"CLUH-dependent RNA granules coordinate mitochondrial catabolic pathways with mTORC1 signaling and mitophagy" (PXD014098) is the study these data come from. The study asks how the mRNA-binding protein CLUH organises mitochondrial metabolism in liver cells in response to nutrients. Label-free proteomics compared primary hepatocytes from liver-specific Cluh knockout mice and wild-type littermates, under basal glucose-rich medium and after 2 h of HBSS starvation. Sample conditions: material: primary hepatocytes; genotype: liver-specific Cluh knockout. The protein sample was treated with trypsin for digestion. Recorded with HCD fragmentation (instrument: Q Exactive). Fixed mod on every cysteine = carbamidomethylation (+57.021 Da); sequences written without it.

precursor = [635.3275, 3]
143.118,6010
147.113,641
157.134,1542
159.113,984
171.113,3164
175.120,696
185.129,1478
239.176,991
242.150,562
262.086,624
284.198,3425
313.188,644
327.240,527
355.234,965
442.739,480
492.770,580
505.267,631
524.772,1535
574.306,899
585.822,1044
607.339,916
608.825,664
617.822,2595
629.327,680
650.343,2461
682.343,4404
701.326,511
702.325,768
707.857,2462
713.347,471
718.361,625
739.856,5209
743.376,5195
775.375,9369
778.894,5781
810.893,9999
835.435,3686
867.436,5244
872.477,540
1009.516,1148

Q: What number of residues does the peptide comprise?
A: It has 18 residues.

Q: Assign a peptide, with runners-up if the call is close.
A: GILAADESVGTM(ox)GNRLQR
ID confidence: confident

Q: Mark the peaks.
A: 143.118 (a2); 157.134 (int(LA-CO)); 171.113 (b2); 175.120 (y1); 185.129 (int(LA)); 242.150 (int(LQ)); 284.198 (b3); 327.240 (a4); 355.234 (b4); 492.770 (y9-CH4SO^2+); 524.772 (y9^2+); 574.306 (y10^2+); 585.822 (y11-CH4SO^2+); 617.822 (y11^2+); 629.327 (precursor-H2O^3+); 650.343 (y12-CH4SO^2+); 682.343 (y12^2+); 707.857 (y13-CH4SO^2+); 739.856 (y13^2+); 743.376 (y14-CH4SO^2+); 775.375 (y14^2+); 778.894 (y15-CH4SO^2+); 810.893 (y15^2+); 835.435 (y16-CH4SO^2+); 867.436 (y16^2+)

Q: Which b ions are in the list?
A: b2, b3 and b4.

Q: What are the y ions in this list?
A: y1, y9, y10, y11, y12, y13, y14, y15 and y16.

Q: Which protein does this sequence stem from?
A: Fructose-bisphosphate aldolase B (Aldob, Q91Y97), residues 29 to 46.